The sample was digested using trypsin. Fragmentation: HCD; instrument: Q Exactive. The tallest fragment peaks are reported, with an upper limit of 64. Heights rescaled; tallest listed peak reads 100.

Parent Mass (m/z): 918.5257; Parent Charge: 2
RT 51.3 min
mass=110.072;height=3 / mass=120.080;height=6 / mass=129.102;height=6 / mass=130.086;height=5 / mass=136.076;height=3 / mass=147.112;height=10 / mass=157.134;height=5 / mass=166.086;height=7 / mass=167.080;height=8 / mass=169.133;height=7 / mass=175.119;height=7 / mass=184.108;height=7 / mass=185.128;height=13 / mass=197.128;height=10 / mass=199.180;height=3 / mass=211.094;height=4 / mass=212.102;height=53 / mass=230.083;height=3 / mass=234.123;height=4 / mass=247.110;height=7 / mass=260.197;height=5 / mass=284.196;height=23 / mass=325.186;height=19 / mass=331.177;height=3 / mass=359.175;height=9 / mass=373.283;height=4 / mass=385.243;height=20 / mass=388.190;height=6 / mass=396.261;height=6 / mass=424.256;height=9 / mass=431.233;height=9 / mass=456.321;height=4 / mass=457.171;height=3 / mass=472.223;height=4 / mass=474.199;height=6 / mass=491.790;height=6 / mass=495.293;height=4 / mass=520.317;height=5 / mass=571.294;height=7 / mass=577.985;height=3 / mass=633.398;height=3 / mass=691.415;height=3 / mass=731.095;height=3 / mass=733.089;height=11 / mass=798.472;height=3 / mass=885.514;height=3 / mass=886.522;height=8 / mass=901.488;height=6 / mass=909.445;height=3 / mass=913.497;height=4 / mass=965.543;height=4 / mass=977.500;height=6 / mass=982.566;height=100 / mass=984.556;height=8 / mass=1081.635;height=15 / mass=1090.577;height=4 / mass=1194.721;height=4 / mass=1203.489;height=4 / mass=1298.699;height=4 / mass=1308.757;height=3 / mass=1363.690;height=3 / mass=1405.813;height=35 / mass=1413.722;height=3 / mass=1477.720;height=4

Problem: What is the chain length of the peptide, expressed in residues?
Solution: It contains 18 residues.

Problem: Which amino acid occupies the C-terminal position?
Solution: Arginine, symbol R.

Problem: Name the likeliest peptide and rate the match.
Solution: AIVM[+15.9949]PNLVPPVTTVAAAR (confidence 99%)

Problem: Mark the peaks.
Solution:
982.566 → y10
1405.813 → y14
284.196 → b3
325.186 → int(PNL)
1081.635 → y11
185.128 → b2
424.256 → int(PNLV)
431.233 → b4
886.522 → prec-CH4SO^2
175.119 → y1
491.790 → y10^2
157.134 → a2
965.543 → y10-NH3
1194.721 → y12
472.223 → int(M[+15.9949]PNL)
691.415 → b7-CH4SO
1308.757 → y13
885.514 → y9